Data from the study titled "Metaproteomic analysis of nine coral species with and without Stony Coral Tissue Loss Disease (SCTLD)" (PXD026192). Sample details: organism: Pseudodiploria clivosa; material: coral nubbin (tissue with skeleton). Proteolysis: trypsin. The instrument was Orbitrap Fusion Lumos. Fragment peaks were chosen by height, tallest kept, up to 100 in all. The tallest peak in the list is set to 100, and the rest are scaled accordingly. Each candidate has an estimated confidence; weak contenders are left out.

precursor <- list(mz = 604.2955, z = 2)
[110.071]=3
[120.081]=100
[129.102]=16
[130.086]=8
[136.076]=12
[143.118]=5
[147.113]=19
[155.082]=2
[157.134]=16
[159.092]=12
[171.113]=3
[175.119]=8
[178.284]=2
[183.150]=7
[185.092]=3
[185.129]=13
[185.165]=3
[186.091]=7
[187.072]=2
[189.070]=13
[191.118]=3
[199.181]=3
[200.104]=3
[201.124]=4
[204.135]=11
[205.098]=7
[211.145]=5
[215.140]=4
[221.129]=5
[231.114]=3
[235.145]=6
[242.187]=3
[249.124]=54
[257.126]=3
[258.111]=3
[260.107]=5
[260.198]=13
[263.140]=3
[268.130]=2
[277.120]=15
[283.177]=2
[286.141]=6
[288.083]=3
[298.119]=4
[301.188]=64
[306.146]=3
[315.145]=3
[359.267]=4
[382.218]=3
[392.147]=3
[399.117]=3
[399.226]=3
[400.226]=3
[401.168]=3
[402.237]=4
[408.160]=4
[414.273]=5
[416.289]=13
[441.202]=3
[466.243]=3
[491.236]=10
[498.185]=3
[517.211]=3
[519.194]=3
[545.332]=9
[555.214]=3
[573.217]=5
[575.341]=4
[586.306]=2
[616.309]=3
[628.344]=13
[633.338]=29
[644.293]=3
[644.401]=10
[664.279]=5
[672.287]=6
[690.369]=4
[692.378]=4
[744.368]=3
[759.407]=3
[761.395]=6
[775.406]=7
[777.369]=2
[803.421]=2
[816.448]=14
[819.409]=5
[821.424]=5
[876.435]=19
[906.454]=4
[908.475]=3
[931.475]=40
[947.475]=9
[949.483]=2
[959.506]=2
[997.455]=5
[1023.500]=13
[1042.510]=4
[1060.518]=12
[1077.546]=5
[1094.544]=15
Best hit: FEDGDVEGVLK
Match probability: 99%
Elemental formula: C53H82N12O20 | Calculated monoisotopic mass: 1206.5768 Da | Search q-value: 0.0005 | Stretches of unproven order: G4-D5
Labelled peaks: 120.081 (immonium F), 249.124 (a2), 931.475 (y9), 147.113 (y1), 129.102 (y1-H2O), 277.120 (b2), 816.448 (y8), 260.198 (y2), 416.289 (y4), 1060.518 (y10), 644.401 (y6), 545.332 (y5), 130.086 (y1-NH3), 286.141 (internal VEG), 1042.510 (y10-H2O), 359.267 (y3), 392.147 (b3), 288.083 (internal DGD), 466.243 (y9²⁺), 399.226 (internal EGVL), 401.168 (internal GDVE), 242.187 (y2-H2O), 268.130 (internal VEG-H2O)
Probably co-isolated: LAFGEDSEVIK (2+), giving 185.129 (b2), 575.341 (y5), 690.369 (y6), 819.409 (y7), 876.435 (y8), 1023.500 (y9), 1094.544 (y10)